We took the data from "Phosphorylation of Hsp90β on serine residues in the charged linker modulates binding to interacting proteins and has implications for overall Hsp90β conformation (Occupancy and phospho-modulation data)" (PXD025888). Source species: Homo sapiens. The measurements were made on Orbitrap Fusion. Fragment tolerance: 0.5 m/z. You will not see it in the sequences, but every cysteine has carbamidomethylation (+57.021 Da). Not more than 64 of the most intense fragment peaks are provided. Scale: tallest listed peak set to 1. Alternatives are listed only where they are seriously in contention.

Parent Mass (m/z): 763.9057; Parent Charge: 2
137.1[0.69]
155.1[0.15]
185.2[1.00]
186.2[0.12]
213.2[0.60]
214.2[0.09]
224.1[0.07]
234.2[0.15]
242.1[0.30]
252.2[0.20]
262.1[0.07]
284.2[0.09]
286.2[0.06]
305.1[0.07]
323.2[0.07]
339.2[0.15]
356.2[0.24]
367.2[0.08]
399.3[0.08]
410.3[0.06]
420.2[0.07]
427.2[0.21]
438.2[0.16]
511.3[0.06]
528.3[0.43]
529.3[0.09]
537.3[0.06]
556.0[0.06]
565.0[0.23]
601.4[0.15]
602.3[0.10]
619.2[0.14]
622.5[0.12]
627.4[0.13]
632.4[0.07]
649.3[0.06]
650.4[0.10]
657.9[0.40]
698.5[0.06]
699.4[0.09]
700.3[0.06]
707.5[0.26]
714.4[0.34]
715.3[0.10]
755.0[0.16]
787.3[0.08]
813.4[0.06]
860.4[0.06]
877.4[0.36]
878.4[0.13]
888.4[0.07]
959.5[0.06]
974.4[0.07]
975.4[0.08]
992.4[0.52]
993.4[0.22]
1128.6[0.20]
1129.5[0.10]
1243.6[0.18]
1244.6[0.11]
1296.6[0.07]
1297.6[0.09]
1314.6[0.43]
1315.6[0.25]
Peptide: IVADK(+8.01)DYSVTANSK(+8.01)
Estimated confidence: very strong
Mods: a heavy SILAC label on K5 and a heavy SILAC label on K14
Precursor error: +0.6 ppm
Share of listed intensity explained: 81%
Backbone bonds with an ion: 13 of 13
Protein's organism: Homo sapiens
Neutral mass: 1525.797 Da
Peak annotations: 155.1: y1 | 242.1: y2 | 356.2: y3 | 427.2: y4 | 528.3: y5 | 627.4: y6 | 714.4: y7 | 877.4: y8 | 992.4: y9 | 1128.6: y10 | 565.0: y10²⁺ | 1243.6: y11 | 1314.6: y12 | 657.9: y12²⁺ | 707.5: y13²⁺ | 213.2: b2 | 284.2: b3 | 399.3: b4 | 650.4: b6 | 813.4: b7 | 137.1: y1-H2O | 224.1: y2-H2O | 339.2: y3-NH3 | 410.3: y4-NH3 | 511.3: y5-NH3 | 860.4: y8-NH3 | 974.4: y9-H2O | 975.4: y9-NH3 | 1296.6: y12-H2O | 1297.6: y12-NH3 | 698.5: y13-H2O²⁺ | 632.4: b6-H2O | 185.2: a2 | 622.5: y11²⁺ or a6 | 755.0: precursor-H2O²⁺ | 529.3: y5 iso1 | 715.3: y7 iso1 | 878.4: y8 iso1 | 993.4: y9 iso1 | 1129.5: y10 iso1 | 1244.6: y11 iso1 | 1315.6: y12 iso1